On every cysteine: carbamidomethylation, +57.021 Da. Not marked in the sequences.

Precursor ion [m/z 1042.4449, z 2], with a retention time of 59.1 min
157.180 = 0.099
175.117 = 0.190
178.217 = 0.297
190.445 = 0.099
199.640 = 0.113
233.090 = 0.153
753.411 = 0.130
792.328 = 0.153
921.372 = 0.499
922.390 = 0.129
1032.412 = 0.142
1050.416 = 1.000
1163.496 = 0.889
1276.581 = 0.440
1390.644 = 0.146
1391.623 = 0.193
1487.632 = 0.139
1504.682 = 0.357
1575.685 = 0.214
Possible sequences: {"YSEEANNLIEECEQAER": "secure, 99%"}
Molecular formula: C84H130N24O36S | Share of listed intensity explained: 80% | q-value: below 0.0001 | Precursor neutral mass: 2082.875 Da | Order taken from the database: Y1-E4, C12-E16
Peak labels: 175.117 [y1], 233.090 [b2-H2O], 792.328 [y6], 921.372 [y7], 1032.412 [y8-H2O], 1050.416 [y8], 1163.496 [y9], 1276.581 [y10], 1390.644 [y11], 1487.632 [y12-NH3], 1504.682 [y12], 1575.685 [y13]

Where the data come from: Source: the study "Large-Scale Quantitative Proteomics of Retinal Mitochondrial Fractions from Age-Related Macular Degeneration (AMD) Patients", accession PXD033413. The sample material stems from Homo sapiens. Recorded for this sample: material: retinal pigment epithelium, organelle-enriched fraction; clinical group: no AMD (Minnesota Grading System stage 1). Protein digestion was performed with trypsin. Instrument of acquisition: Orbitrap Fusion Lumos.